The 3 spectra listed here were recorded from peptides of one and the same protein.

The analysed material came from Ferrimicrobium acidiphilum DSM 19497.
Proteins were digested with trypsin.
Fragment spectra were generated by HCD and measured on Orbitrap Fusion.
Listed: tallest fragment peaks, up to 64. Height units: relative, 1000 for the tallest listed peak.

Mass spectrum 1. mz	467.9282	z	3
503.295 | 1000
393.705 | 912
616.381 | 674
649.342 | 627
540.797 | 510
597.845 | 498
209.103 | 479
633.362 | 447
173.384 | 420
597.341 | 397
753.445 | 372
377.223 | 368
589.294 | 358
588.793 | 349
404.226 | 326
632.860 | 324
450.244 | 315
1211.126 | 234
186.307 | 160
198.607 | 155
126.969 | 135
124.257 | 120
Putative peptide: HAIANAAHLVATGR (0.99)
Identified fragments:
404.226,y4
503.295,y5 +V
616.381,y6 +L
753.445,y7 +H
377.223,y7(2+)
540.797,y11(2+)
597.341,y12(2+) +I
632.860,y13(2+) +A
209.103,b2 +HA
649.342,b7
393.705,b8(2+) +H
450.244,b9(2+) +L
597.845,y12(2+) 13C
633.362,y13(2+) 13C

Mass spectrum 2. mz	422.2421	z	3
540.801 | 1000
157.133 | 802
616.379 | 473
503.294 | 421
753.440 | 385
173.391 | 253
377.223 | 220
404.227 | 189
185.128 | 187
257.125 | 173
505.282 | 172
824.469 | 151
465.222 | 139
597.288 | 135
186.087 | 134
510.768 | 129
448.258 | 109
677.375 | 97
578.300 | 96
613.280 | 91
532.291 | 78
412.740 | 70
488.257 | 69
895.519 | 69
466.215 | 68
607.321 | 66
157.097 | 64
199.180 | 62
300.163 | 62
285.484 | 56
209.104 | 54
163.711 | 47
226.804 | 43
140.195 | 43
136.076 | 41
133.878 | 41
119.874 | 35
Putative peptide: AIANAAHLVATGR (0.99)
Identified fragments:
404.227,y4
503.294,y5 +V
616.379,y6 +L
753.440,y7 +H
377.223,y7(2+)
824.469,y8 +A
412.740,y8(2+)
895.519,y9 +A
448.258,y9(2+)
505.282,y10(2+) +N
540.801,y11(2+) +A
185.128,b2 +AI
532.291,y11-NH3(2+)
157.133,a2
186.087,int. AN
209.104,int. AH
257.125,int. ANA

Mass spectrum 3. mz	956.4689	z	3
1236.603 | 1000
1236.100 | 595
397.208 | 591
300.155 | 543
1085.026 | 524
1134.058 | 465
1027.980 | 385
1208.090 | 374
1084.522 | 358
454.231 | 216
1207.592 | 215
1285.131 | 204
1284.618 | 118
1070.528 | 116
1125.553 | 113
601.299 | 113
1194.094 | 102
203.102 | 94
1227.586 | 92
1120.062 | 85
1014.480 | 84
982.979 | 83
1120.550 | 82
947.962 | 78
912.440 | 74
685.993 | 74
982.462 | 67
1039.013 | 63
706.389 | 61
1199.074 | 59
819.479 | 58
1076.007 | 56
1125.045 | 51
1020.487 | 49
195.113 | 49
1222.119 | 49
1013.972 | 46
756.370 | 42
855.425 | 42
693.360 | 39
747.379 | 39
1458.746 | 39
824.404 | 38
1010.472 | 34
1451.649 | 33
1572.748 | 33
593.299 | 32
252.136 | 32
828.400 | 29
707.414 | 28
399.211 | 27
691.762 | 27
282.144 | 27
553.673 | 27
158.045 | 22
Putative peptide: PLSTGHILSNSFGFGGHNAC(+57.02)IVFGPPPS (0.99)
Identified fragments:
203.102,y2 +PS
300.155,y3 +P
397.208,y4 +P
454.231,y5 +G
601.299,y6 +F
593.299,b6
706.389,b7 +I
819.479,b8 +L
1458.746,b14
855.425,b17(2+) +GGH
912.440,b18(2+) +N
947.962,b19(2+) +A
1027.980,b20(2+) +C(+57.02)
1084.522,b21(2+) +I
1134.058,b22(2+) +V
1207.592,b23(2+) +F
1236.100,b24(2+) +G
1284.618,b25(2+) +P
282.144,y3-H2O
1076.007,b21-NH3(2+)
1125.045,b22-H2O(2+)
1125.553,b22-NH3(2+)
1199.074,b23-NH3(2+)
1227.586,b24-NH3(2+)
195.113,int. PP
252.136,int. GPP
1085.026,b21(2+) 13C
1208.090,b23(2+) 13C
1236.603,b24(2+) 13C
1285.131,b25(2+) 13C

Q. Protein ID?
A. 3-oxoacyl-[acyl-carrier-protein] synthase 2 (fabF2, A0A0D8FRM2).

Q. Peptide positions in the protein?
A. HAIANAAHLVATGR (162-175), AIANAAHLVATGR (163-175), PLSTGHILSNSFGFGGHNACIVFGPPPS (373-400).

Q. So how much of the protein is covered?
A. 10% coverage, from 42 of 400 residues.